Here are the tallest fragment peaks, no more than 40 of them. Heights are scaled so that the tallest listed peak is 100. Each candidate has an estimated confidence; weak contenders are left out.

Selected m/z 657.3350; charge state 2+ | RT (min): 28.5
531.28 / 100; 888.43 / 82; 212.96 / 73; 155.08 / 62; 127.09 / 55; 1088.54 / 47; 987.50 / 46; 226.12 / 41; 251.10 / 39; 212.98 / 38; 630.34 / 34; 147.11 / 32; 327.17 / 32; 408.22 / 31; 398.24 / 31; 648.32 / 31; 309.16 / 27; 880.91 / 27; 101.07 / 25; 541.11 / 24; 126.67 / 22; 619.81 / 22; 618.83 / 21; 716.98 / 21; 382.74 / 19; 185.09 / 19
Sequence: GPATVEEVPSEAK
Probability correct: 0.99
Competing matches: n/a
PTMs: none
Monoisotopic mass: 1312.6511 Da
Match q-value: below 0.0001
From protein: PDZ domain-containing protein GIPC2 (GIPC2, Q1JQD4)
Location: 231-243
Taxon: Bos taurus
Stretches of unproven order: G1-P2, P9-A12
Marked peaks: 147.11 y1, 531.28 y5, 630.34 y6, 888.43 y8, 987.50 y9, 1088.54 y10, 155.08 b2, 226.12 b3, 327.17 b4, 309.16 b4-H2O, 408.22 b5-H2O, 127.09 a2, 648.32 precursor-H2O^2+, 185.09 internal PS

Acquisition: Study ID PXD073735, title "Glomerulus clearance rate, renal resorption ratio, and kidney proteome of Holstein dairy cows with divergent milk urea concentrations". Organism: Bos taurus. The sample: strain: German Holstein; material: kidney cortex and medulla; medium: total mixed ration, 15% crude protein. The protease here was trypsin. Mass spectrometer used: Q Exactive HF.